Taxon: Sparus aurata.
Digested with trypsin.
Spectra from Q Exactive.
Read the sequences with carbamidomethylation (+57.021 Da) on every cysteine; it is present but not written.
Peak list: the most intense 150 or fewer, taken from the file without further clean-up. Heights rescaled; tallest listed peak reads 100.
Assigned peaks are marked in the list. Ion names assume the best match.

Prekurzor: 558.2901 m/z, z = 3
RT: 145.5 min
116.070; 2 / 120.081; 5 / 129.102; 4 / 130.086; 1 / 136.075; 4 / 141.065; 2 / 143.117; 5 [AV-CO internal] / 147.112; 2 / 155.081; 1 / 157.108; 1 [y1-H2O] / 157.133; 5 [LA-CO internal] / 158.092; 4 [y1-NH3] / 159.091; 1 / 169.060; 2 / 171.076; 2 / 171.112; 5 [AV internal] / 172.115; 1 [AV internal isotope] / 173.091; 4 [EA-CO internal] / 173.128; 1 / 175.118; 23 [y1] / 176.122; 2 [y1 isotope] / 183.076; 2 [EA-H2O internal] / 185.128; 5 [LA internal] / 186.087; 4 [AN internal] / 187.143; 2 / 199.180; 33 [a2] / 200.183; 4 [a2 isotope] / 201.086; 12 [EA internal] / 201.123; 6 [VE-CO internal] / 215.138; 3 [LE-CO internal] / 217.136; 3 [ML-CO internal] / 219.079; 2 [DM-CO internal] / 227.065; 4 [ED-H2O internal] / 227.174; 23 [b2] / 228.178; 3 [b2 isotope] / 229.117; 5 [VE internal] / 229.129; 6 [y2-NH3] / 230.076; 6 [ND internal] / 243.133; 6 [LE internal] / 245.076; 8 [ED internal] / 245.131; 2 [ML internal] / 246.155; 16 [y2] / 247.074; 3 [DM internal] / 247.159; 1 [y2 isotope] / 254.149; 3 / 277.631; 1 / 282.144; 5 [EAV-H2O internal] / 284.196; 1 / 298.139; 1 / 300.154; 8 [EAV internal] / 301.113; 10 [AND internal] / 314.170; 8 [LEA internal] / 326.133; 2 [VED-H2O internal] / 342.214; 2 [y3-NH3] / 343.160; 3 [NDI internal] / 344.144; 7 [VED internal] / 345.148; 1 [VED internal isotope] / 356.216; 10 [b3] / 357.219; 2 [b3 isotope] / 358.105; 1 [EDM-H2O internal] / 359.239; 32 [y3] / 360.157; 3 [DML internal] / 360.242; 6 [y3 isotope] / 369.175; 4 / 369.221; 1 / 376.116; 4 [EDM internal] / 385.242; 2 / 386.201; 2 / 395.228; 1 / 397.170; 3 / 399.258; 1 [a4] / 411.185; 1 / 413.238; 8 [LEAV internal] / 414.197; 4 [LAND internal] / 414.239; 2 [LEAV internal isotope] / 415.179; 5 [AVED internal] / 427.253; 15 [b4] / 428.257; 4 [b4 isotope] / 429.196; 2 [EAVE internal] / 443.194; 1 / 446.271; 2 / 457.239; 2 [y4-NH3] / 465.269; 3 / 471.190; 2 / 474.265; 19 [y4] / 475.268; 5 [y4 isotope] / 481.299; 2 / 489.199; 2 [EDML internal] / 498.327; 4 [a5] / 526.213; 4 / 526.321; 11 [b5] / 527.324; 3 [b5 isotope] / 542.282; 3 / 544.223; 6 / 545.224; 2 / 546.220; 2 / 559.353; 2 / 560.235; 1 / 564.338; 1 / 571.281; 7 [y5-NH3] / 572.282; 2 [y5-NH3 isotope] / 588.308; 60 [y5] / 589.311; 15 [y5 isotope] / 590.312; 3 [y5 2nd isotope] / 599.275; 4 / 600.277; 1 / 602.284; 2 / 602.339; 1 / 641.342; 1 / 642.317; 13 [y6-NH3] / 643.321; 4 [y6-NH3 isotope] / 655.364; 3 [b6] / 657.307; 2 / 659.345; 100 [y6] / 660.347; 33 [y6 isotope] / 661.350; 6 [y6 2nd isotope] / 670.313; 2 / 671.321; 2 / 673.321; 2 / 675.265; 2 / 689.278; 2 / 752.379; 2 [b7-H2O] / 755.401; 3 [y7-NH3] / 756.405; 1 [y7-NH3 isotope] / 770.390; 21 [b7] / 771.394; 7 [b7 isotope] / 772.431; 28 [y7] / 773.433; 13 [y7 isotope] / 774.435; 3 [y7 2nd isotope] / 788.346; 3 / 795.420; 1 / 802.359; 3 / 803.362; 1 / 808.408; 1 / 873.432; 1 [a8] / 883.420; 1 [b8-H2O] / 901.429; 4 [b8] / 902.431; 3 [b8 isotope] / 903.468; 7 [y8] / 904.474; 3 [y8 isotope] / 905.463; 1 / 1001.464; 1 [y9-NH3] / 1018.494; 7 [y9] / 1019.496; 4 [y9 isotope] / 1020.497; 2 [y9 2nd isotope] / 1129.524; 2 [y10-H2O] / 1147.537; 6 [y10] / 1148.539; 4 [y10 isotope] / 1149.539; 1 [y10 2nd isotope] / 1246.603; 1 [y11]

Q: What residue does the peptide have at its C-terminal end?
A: R, that is, arginine.

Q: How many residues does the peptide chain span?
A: The peptide has 15 residues.

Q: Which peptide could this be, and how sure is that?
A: LLEAVEDMLANDIAR (confidence 99%)